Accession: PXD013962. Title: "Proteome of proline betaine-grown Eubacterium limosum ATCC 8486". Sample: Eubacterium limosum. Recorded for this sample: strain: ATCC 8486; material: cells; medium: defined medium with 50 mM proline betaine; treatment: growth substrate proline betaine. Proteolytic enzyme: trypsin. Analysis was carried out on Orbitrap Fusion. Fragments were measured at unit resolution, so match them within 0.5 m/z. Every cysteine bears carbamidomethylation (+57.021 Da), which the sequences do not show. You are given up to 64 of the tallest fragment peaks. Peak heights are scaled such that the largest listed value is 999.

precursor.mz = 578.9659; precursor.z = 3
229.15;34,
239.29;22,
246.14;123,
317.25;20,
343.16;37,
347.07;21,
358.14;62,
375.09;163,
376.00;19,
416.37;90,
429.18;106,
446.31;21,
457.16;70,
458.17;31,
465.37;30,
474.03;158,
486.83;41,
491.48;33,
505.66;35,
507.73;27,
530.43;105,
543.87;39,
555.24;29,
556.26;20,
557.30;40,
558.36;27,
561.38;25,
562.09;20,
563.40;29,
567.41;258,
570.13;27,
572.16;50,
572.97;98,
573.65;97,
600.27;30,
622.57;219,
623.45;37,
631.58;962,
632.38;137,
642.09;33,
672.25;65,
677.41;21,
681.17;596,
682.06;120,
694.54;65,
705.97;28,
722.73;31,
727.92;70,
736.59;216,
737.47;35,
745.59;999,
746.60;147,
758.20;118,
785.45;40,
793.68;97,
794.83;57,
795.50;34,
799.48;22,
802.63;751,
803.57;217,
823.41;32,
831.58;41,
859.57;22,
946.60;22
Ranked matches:
- MNEVTTIDHPLVTHK, probability 99%
PTMs: none; Theoretical neutral mass: 1733.8771 Da; Error: -0.7 ppm; Bond coverage: 7 of 14; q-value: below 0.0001; Protein match: Uracil phosphoribosyltransferase (upp, A0AAC9QXS5); Residues: 1-15; Neutral mass: 1733.876 Da; Residues whose order the peaks leave open: T5-I7, P10-K15
Explained peaks: [(745.59, "y(13)^2+"), (631.58, "y(11)^2+"), (802.63, "y(14)^2+"), (681.17, "y(12)^2+"), (622.57, "y(11)-H2O^2+"), (736.59, "y(13)-H2O^2+"), (375.09, "b(3)"), (474.03, "y(8)^2+ or b(4)"), (246.14, "b(2)"), (530.43, "y(9)^2+ or b(14)^3+"), (572.97, "precursor-H2O^3+"), (793.68, "y(14)-H2O^2+"), (416.37, "y(7)^2+"), (457.16, "b(4)-NH3"), (694.54, "y(6)"), (358.14, "b(3)-NH3"), (831.58, "y(7)"), (557.30, "b(5)-H2O"), (946.60, "y(8)"), (347.07, "a(3)"), (677.41, "y(6)-NH3"), (376.00, "b(3) M+1")]